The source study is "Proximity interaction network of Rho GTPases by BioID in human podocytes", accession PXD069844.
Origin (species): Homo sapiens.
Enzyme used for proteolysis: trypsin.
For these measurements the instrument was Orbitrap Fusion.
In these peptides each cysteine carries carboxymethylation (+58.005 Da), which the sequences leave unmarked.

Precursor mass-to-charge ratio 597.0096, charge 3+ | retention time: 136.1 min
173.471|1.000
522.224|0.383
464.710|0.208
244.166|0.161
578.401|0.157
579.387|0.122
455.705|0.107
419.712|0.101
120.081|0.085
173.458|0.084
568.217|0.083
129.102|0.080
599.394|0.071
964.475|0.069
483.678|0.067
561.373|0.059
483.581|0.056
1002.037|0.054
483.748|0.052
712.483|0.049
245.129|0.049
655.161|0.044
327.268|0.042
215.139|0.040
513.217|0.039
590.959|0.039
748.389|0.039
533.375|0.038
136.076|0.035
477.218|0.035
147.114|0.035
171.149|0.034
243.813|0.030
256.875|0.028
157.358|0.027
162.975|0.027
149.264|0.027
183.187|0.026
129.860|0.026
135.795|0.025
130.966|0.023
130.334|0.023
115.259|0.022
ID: KIPFIILSEEFIDPK
Estimated confidence: 0.90
PTMs: none | Explained intensity: 16% | Protein match: Vang-like protein 1 (VANGL1, Q8TAA9) | Protein's organism: Homo sapiens | Observed mass: 1788.007 Da | Residues whose order the peaks leave open: K1-I5, S8-E9, E10-D13
Peaks accounted for:
  147.114 y1
  244.166 y2
  748.389 y6
  964.475 y8
  599.394 b5
  712.483 b6
  129.102 y1-18
  120.081 imm F